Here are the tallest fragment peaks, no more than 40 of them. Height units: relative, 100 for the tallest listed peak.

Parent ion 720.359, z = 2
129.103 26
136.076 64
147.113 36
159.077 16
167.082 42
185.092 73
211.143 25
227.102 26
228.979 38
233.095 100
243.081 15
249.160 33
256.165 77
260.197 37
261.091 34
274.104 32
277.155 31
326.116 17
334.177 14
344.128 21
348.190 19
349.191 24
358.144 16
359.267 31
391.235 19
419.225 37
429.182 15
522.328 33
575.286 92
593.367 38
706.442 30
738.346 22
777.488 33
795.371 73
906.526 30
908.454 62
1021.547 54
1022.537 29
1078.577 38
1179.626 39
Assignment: EMTGDEALAYVLK (firm, 99%)
Formula: C63H102N14O22S | Calculated monoisotopic mass: 1438.7014 Da | Explained intensity: 50% | Measured neutral mass: 1438.703 Da | Order not fixed by the main ion series: E1-M2
Interpreted peaks:
- y1-H2O, 129.103
- Y immonium, 136.076
- y1, 147.113
- int(TG), 159.077
- a2, 233.095
- b2-H2O, 243.081
- y2, 260.197
- b2, 261.091
- int(TGD), 274.104
- int(AYV), 334.177
- b3-H2O, 344.128
- int(LAY), 348.190
- y3, 359.267
- y4, 522.328
- y5, 593.367
- y6, 706.442
- y7, 777.488
- y8, 906.526
- y9, 1021.547
- y10, 1078.577
- y11, 1179.626
Likely interfering peptide: AALYLLGYPEMAK, 2+, precursor 720.38. Ions: b3 256.165, y3 349.191, y5 575.286, y6 738.346, y7 795.371, y8 908.454

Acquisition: The sample: organism: Metallosphaera javensis and Candidatus Micrarchaeota ARM-1; material: whole cells; treatment: co-culture with symbiont ARM-1. Proteins were subjected to digestion with trypsin. The fragmentation method was HCD, and the measurements were made on Orbitrap Exploris 480.